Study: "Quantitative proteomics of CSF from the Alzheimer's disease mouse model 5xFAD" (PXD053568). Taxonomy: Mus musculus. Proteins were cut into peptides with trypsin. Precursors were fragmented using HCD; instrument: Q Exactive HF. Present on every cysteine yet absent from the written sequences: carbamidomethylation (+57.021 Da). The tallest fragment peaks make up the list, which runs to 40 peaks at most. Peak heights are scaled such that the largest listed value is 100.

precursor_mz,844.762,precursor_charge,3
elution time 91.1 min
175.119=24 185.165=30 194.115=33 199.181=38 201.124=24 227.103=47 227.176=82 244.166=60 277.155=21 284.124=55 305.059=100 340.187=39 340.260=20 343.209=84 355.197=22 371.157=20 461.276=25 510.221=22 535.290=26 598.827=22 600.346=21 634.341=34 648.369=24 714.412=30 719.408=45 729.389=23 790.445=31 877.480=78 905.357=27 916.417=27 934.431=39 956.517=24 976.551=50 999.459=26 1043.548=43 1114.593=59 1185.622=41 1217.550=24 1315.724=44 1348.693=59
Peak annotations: 244.166 (y2 +PK), 535.290 (y4 +YQ), 648.369 (y5 +L), 719.408 (y6 +A), 790.445 (y7 +A), 877.480 (y8 +S), 976.551 (y9 +V), 1315.724 (y12 +PEL), 934.431 (b10), 1217.550 (b13 +PAD), 355.197 (y3-17), 916.417 (b10-18), 284.124 (int PAD), 340.187 (int PEL), 371.157 (int SPAD), 510.221 (int PADPE)
Proposed peptide: VM[Oxidation]ASGSGQLSPADPELVSAALYQPK
How sure: high
Formula: C110H178N28O38S
Cleavages seen: 9 of 24
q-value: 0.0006
Source protein: Prepronociceptin (Pnoc, Q64387)
Species: Mus musculus
Likely interfering peptide: LLIYAASNLESGIPAR, 2+, precursor 844.48. Ions: 175.119 (y1), 227.176 (b2), 340.260 (b3), 343.209 (y3), 600.346 (y6), 729.389 (y7), 956.517 (y9), 1043.548 (y10), 1114.593 (y11), 1185.622 (y12), 1348.693 (y13)